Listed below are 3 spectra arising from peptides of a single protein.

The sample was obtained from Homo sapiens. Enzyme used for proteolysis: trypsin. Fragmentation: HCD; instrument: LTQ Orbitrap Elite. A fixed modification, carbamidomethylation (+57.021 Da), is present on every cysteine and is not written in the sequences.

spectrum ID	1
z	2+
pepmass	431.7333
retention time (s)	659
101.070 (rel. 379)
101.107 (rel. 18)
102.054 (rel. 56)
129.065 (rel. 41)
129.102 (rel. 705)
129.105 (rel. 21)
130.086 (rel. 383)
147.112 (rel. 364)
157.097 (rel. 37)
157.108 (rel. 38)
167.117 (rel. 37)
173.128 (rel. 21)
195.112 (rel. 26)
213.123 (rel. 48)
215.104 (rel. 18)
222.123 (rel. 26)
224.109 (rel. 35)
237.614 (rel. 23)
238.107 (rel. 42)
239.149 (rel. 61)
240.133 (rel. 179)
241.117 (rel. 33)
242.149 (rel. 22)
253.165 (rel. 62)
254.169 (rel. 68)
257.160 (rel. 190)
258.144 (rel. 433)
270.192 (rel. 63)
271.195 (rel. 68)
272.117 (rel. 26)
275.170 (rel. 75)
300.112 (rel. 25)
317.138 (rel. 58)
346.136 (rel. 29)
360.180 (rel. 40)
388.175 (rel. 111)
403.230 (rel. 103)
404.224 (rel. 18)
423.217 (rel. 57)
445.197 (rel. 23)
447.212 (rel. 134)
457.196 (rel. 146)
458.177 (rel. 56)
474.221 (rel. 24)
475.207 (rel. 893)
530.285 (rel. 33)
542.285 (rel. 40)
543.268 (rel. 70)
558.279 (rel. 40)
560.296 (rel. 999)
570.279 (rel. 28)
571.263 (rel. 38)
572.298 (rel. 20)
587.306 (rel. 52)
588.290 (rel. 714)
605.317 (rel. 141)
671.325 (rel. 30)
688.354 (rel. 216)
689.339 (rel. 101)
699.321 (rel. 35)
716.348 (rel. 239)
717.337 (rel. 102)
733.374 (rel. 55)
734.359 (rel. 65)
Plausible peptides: {"RCASIQK": "high, 98%"}
Peak identities: Imm-Q (101.070), Imm-K (101.107), y1-H2O (129.102), y1-NH3 (130.086), y1 (147.112), b4²⁺ (238.107), internal IQ (242.149), y2-H2O (257.160), y2-NH3 (258.144), y2 (275.170), b2-NH3 (300.112), b2 (317.138), a3 (360.180), b3 (388.175), precursor-NH3²⁺ (423.217), a4 (447.212), b4-H2O (457.196), b4-NH3 (458.177), b4 (475.207), a5 (560.296), b5-H2O (570.279), b5-NH3 (571.263), b5 (588.290), a6 (688.354), b6-NH3 (699.321), b6 (716.348)

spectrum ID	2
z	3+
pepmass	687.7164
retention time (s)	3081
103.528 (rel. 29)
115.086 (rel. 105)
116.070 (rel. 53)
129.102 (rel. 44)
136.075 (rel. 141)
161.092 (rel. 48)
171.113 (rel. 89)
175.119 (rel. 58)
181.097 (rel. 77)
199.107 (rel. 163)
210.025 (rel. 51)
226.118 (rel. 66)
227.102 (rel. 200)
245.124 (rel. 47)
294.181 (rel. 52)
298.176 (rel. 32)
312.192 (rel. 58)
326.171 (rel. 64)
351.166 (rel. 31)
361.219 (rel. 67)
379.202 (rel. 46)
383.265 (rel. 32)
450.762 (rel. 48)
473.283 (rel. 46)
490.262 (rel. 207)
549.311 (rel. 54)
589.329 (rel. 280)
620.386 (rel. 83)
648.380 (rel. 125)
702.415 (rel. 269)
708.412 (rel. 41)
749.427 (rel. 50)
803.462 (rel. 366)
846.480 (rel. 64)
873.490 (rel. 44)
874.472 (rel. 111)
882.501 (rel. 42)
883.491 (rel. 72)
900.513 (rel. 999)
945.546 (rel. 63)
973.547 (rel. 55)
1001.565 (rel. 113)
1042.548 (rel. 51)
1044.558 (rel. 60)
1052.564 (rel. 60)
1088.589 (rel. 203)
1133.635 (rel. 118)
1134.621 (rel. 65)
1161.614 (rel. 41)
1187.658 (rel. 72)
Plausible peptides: {"YTRKVPQ(deam)VSTPTLVEVSR": "fairly high, 95%"}
Peak identities: Imm-Y (136.075), internal TP-CO (171.113), y1 (175.119), internal TP-H2O (181.097), internal TP (199.107), internal PQ(deam) (227.102), y2-NH3 (245.124), internal PTL-H2O (294.181), internal PTL (312.192), internal VPQ(deam) (326.171), y3 (361.219), y8²⁺ (450.762), y4 (490.262), b4 (549.311), y5 (589.329), a5 (620.386), b5 (648.380), y6 (702.415), y7 (803.462), a7 (846.480), b7 (874.472), y8-H2O (882.501), y8-NH3 (883.491), y8 (900.513), a8 (945.546), b8 (973.547), y9 (1001.565), y10 (1088.589), a10 (1133.635), b10 (1161.614), y11 (1187.658)

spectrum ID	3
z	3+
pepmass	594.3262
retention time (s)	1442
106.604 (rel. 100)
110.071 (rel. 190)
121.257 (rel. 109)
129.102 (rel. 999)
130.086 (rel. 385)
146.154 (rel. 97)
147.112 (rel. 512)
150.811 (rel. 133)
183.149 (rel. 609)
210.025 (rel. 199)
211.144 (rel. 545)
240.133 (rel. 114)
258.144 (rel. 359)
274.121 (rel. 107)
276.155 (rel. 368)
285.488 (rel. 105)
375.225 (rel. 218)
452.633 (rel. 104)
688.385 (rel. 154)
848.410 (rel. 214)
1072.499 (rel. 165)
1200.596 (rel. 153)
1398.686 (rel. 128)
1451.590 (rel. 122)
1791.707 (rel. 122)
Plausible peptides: {"KPLLEKSHCIAEVEK": "high, 99%"}
Peak identities: Imm-H (110.071), y1-H2O (129.102), y1-NH3 (130.086), y1 (147.112), internal PL-CO (183.149), internal PL (211.144), y2-H2O (258.144), internal CI (274.121), y2 (276.155), y3 (375.225), y6 (688.385), y7 (848.410), y9 (1072.499), y10 (1200.596)

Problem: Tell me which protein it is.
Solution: Albumin (ALB, P02769, Bos taurus).

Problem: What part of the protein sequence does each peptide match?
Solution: RCASIQK (222-228), KPLLEKSHCIAEVEK (304-318), YTRKVPQVSTPTLVEVSR (434-451).

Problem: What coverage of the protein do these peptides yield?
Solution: The sequence coverage is 40 of 607 residues, equal to 7%.